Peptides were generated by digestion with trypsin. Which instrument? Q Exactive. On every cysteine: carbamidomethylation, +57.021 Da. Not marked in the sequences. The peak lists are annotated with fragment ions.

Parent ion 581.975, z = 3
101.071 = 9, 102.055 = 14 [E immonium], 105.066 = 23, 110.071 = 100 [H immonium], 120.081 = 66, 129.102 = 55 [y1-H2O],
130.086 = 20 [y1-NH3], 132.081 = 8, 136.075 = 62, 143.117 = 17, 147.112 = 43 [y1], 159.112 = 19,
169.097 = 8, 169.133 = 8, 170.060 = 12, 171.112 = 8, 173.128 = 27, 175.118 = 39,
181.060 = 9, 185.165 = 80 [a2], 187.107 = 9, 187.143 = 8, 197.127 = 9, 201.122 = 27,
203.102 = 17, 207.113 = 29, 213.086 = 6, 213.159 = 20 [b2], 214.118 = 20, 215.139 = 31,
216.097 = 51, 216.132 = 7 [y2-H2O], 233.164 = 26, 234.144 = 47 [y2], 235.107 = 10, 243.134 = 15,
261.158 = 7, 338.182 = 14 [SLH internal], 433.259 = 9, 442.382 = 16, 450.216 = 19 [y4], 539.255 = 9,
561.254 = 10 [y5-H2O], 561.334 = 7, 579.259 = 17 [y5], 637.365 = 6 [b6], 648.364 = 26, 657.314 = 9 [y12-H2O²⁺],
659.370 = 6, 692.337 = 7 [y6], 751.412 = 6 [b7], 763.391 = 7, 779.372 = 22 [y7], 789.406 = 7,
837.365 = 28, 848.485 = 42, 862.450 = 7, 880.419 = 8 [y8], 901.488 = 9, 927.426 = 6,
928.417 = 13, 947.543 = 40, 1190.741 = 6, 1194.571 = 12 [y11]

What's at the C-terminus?
Residue: lysine (K).

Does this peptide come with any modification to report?
No modifications to list.

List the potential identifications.
- VISLHSNLTSIETDSK: secure, 99%

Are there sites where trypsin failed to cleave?
None.

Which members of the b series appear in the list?
b2, b6 and b7.

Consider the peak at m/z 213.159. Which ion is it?
The ion at m/z 213.159 is b2, corresponding to the first 2 residues (VI), charge 1+.

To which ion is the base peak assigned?
m/z 110.071 is assigned as H immonium, that is, the immonium ion of histidine.